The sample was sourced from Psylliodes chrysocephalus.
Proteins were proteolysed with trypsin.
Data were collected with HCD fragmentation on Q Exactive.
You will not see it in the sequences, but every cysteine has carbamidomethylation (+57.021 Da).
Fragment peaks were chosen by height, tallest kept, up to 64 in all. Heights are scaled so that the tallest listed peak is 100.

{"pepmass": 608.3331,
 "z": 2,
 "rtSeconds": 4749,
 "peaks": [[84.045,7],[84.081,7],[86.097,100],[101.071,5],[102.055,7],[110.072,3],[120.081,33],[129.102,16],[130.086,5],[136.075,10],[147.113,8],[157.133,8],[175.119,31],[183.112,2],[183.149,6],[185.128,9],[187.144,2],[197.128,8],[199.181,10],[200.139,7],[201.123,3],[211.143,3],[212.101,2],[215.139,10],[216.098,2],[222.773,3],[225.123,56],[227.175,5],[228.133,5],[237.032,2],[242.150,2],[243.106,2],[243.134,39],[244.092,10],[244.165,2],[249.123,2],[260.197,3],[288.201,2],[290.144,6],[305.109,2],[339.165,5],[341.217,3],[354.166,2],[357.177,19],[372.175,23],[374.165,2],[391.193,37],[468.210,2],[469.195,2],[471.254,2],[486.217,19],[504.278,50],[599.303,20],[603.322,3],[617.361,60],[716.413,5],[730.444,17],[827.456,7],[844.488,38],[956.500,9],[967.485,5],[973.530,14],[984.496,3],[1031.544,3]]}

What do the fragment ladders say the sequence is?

Precursor neutral mass is 1214.652 Da (m/z 608.3331, charge state 2+).

Here is the y series, read from the C-terminus and starting from water plus a proton (19.018):
y1 175.119: +156.101 = R
y2 290.144: +115.025 = D
y3 391.193: +101.049 = T
y4 504.278: +113.085 = L/I
y5 617.361: +113.083 = L/I
y6 730.444: +113.083 = L/I
y7 844.488: +114.044 = N
y8 973.530: +129.042 = E
Beyond the last y ion, up to the whole peptide (MH+): 242.13 = a mass that would fit E + L/I, or K + N

Here is the b series, read from the N-terminus and starting from a proton (1.007):
b2 243.134: +242.127 = a mass that would fit E + L/I, or K + N
b3 372.175: +129.041 = E
b4 486.217: +114.042 = N
b5 599.303: +113.086 = L/I

From these steps alone: <gap 242.127>ENLLLTDR. Each L may be isoleucine.

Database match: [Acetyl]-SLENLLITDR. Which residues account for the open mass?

[Acetyl]-SL accounts for the 242.127 gap (calc. 242.127).
Its calculated mass is 1214.651 Da, and the precursor gives 1214.652.

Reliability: 0.99
Identified fragments: 175.119 y1; 290.144 y2; 391.193 y3; 504.278 y4; 617.361 y5; 730.444 y6; 844.488 y7; 973.530 y8; 243.134 b2; 372.175 b3; 486.217 b4; 599.303 b5; 374.165 y3-NH3; 827.456 y7-NH3; 956.500 y8-NH3; 225.123 b2-H2O; 354.166 b3-H2O; 468.210 b4-H2O; 469.195 b4-NH3; 102.055 a1; 215.139 a2; 199.181 internal LL-CO; 200.139 internal NL-CO; 216.098 internal EN-CO; 227.175 internal LL; 228.133 internal NL; 244.092 internal EN; 339.165 internal LEN-H2O; 341.217 internal NLL; 357.177 internal LEN; 84.045 imm(E-H2O); 86.097 imm(L/I)